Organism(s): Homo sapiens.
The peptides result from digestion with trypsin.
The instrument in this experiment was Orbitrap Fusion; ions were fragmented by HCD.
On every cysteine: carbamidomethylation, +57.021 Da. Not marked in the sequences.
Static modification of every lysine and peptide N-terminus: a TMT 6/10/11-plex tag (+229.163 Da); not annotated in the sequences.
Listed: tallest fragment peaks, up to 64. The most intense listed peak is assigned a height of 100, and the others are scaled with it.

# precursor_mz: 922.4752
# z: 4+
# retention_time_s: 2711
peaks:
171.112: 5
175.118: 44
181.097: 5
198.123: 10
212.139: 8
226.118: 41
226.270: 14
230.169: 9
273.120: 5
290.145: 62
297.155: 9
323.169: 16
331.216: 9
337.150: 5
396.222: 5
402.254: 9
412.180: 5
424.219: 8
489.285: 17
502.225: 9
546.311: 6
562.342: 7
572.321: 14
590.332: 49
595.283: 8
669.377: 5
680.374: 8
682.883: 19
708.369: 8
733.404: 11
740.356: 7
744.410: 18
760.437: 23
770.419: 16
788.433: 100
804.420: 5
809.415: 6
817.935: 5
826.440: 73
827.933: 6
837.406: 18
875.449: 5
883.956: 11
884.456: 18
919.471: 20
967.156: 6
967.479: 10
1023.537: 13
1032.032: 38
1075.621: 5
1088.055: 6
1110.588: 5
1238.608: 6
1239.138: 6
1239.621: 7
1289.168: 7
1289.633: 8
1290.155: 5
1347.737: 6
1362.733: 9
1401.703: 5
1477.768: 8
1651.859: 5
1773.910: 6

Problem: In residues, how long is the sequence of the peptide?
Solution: The peptide is 34 residues long.

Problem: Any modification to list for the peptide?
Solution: Yes, the peptide bears deamidation on N19.

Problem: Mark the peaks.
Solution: {"175.118": "y1+", "290.145": "y2+", "502.225": "y4+", "682.883": "y12++", "733.404": "y13++", "1651.859": "y15+", "826.440": "y15++", "883.956": "y16++", "919.471": "y17++", "1032.032": "y19++", "1238.608": "y24++", "1401.703": "y27++", "967.156": "y28+++", "331.216": "b1+", "402.254": "b2+", "489.285": "b3+", "590.332": "b4+", "788.433": "b6+", "1110.588": "b9+", "273.120": "y2-NH3+", "740.356": "y6-NH3+", "1347.737": "y12-NH3+", "817.935": "y15-NH3++", "875.449": "y16-NH3++", "572.321": "b4-H2O+", "669.377": "b5-H2O+", "770.419": "b6-H2O+", "1477.768": "b14-H2O+", "760.437": "a6+", "171.112": "int GL", "198.123": "int PQ-CO", "226.118": "int PQ", "297.155": "int PQA", "323.169": "int PPQ", "396.222": "int PQVA", "412.180": "int PQAN[+0.9840]", "424.219": "int TPPQ", "230.169": "intact tag", "884.456": "y16++ M+1"}

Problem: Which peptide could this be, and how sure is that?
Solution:
1. TASTPTPPQTGGGLEPQAN[+0.9840]GETPQVAVIVRPDDR [0.99]

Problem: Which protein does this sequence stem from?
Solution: Eukaryotic translation initiation factor 4 gamma 1 (EIF4G1, Q04637), residues 202 to 235.

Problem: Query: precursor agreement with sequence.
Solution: The deviation from the calculated m/z of 922.4760 is -0.9 ppm.

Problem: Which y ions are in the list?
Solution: y1, y2, y4, y12, y13, y15, y16, y17, y19, y24, y27 and y28.

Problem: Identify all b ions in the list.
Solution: b1, b2, b3, b4, b6 and b9.